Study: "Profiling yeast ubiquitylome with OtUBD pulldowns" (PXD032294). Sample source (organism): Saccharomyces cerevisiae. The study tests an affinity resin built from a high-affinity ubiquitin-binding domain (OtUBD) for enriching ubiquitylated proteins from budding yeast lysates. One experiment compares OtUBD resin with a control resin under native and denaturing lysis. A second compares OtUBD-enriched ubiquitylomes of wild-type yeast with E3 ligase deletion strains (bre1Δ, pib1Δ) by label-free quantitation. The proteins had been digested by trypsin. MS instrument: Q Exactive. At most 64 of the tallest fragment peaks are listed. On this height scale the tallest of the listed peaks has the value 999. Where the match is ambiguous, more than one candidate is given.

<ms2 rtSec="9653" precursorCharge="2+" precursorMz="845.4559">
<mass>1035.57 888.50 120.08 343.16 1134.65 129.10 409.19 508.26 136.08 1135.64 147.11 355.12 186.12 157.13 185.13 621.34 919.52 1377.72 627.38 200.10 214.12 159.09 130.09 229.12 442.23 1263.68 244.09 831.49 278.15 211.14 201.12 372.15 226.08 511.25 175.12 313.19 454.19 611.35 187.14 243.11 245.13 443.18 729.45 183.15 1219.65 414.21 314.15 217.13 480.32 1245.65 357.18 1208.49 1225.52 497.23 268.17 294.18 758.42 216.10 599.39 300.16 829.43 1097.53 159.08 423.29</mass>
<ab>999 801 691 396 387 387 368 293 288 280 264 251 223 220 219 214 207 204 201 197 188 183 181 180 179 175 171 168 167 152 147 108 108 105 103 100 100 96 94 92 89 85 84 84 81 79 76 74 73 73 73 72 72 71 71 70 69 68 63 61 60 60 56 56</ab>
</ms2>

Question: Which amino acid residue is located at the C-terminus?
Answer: That is lysine (K).

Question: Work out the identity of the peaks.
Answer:
1035.57,y9
888.50,y8
120.08,imm(F)
343.16,internal-NEV
129.10,y1-H2O
409.19,y3
508.26,y4
147.11,y1
157.13,a2
185.13,b2
621.34,y5
1377.72,y12
200.10,internal-AQ
130.09,y1-NH3
229.12,internal-EV
1263.68,y11
244.09,internal-NE
831.49,y7
278.15,y2
211.14,internal-PI
201.12,internal-EV-CO
372.15,internal-QNE
226.08,internal-NE-H2O
313.19,b3
243.11,internal-QN
443.18,internal-AQNE
183.15,internal-PI-CO
314.15,internal-AQN
268.17,internal-GPI
216.10,internal-NE-CO
423.29,internal-PILV

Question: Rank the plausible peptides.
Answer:
* IAQNEVFGPILVMMK | confident